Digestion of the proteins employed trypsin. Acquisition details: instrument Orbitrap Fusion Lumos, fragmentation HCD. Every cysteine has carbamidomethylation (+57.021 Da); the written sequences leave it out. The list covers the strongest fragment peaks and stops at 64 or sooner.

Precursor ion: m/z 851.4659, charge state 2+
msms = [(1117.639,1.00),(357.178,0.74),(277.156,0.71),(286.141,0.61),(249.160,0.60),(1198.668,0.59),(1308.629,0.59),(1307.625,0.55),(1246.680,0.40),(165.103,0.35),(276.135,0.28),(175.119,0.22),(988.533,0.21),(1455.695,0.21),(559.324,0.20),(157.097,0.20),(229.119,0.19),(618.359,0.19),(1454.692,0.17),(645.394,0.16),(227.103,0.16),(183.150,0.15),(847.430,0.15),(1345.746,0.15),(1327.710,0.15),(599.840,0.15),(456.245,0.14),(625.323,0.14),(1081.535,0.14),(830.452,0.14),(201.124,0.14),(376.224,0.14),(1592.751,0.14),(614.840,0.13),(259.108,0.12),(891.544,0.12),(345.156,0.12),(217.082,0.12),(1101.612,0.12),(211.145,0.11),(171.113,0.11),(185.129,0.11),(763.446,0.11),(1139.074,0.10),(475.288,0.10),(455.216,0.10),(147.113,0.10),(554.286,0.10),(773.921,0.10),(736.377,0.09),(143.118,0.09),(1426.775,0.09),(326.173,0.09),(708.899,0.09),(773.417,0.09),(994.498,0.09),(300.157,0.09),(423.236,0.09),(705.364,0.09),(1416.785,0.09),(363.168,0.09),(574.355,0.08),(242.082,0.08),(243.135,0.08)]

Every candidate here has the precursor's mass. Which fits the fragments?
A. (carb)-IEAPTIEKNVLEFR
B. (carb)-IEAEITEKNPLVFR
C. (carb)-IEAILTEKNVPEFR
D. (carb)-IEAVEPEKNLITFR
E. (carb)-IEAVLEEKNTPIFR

Option D. Ion types: b and y; matched: 8 for A, 8 for B, 8 for C, 15 for D and 10 for E.

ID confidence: 0.85
Explained peaks:
157.097 → b1+
175.119 → y1+
286.141 → b2+
300.157 → EAV internal
326.173 → VEP internal
357.178 → b3+
423.236 → y3+
455.216 → VEPE internal
456.245 → b4+
559.324 → y9++
614.840 → y10-H2O++
708.899 → y12++
763.446 → y6+
773.417 → y13++
773.921 → y13++ 13C
891.544 → y7+
1117.639 → y9+
1246.680 → y10+
1345.746 → y11+
1416.785 → y12+